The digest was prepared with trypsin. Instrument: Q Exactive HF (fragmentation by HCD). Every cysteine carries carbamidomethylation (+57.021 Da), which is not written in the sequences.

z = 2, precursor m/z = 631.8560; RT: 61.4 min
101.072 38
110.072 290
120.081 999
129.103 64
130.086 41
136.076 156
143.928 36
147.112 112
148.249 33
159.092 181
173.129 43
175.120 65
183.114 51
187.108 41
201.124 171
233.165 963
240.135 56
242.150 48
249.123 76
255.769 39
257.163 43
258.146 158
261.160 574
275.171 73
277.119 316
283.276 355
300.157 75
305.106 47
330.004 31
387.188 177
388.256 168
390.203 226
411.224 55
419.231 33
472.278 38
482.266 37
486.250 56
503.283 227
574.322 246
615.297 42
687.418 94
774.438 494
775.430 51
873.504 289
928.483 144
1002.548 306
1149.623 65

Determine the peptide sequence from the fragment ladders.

The 2+ precursor at m/z 631.8560 corresponds to a neutral mass of 1261.697 Da.

y series | from C-terminus | start H2O + H+ (19.018):
y1 147.112: +128.094 = K
y2 275.171: +128.059 = Q
y3 388.256: +113.085 = L/I
y4 503.283: +115.027 = D
y5 574.322: +71.039 = A
y7 774.438: +200.116 = perhaps L/I + S, or T + V (order unknown)
y8 873.504: +99.066 = V
y9 1002.548: +129.044 = E
y10 1149.623: +147.075 = F
Step from the final y ion to the whole peptide (MH+): 113.08 = L/I

Here is the b series, read from the N-terminus and starting from a proton (1.007):
b2 261.160: +260.153 = perhaps F + L/I (order unknown)
b3 390.203: +129.043 = E

From these steps alone: LFEV[gap 200.116]ADLQK. L = Leu or Ile.

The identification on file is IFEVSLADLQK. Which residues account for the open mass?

200.116 = SL (calculated 200.116)
Its calculated mass is 1261.692 Da, and the precursor gives 1261.697.

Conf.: 0.99
Annotated peaks: y1 = 147.112; y2 = 275.171; y3 = 388.256; y4 = 503.283; y5 = 574.322; y7 = 774.438; y8 = 873.504; y9 = 1002.548; y10 = 1149.623; b2 = 261.160; b3 = 390.203; y1-18 = 129.103; y1-17 = 130.086; y2-18 = 257.163; y2-17 = 258.146; a2 = 233.165; int. SL-28 = 173.129; int. SL-18 = 183.114; int. VS = 187.108; int. SL = 201.124; int. LQ = 242.150; int. FE-28 = 249.123; int. FE = 277.119; int. LAD = 300.157; int. SLAD = 387.188; Imm-Q = 101.072; Imm-F = 120.081